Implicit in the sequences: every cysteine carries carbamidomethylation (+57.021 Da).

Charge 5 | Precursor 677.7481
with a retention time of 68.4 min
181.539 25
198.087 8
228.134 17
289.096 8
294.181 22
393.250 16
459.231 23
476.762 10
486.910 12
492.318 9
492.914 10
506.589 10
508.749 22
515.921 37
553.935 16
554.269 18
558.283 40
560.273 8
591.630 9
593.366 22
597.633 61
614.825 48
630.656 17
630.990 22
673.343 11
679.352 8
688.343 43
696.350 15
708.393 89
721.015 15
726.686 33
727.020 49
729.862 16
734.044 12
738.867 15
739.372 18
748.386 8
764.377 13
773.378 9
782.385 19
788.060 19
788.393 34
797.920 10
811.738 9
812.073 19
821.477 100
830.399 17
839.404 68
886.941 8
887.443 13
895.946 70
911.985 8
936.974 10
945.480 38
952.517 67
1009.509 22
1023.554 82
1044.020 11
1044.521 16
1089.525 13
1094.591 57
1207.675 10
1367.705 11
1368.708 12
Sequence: RHLEEHVDVLM(+15.99)TSNIVQCLAAMLDTVVFK 99%
Elemental formula: C147H242N40O45S3
Calculated mass: 3383.7040 Da
Bonds covered: 20 of 28
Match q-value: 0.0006
Protein match: 26S proteasome non-ATPase regulatory subunit 14 (PSMD14, O00487)
Peak identities:
  228.13 int. NI
  289.10 int. QC
  294.18 y2
  393.25 y3
  459.23 b11+++
  476.76 y8++
  492.32 y4
  492.91 b12+++
  508.75 b8++
  558.28 b9++
  593.37 y5
  597.63 b15+++
  614.83 b10++
  630.66 b16+++
  630.99 b16+++ M+1
  673.34 b17+++
  688.34 b11++
  708.39 y6
  726.69 b18+++
  727.02 b18+++ M+1
  729.86 b12-H2O++
  738.87 b12++
  739.37 b12++ M+1
  748.39 y13++
  764.38 b19+++
  773.38 b13-H2O++
  782.39 b13++
  788.06 b20+++
  788.39 b20+++ M+1
  797.92 y14++
  811.74 b21+++
  812.07 b21+++ M+1
  821.48 y7
  830.40 b14-H2O++
  839.40 b14++
  886.94 b15-H2O++
  887.44 b15-H2O++ M+1
  895.95 b15++
  936.97 b16-NH3++
  945.48 b16++
  952.52 y8
  1009.51 b17++
  1023.55 y9
  1089.53 b18++
  1094.59 y10
  1207.68 y11
  1367.71 y12
  1368.71 y12 M+1

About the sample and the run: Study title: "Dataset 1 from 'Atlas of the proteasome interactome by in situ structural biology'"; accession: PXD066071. In terms of species, the sample is from Homo sapiens. Cells crosslinked with SDA and UV, streptavidin pull-down, TEV elution, digestion; peptides fractionated by size exclusion (Superdex 30) then SCX; Orbitrap Eclipse, BoxCar acquisition, optional FAIMS. Recorded for this sample: treatment: in situ SDA crosslinking with UV; fraction: SEC fraction 5. Digestion of the proteins employed trypsin. What were the spectra measured on? Orbitrap Eclipse.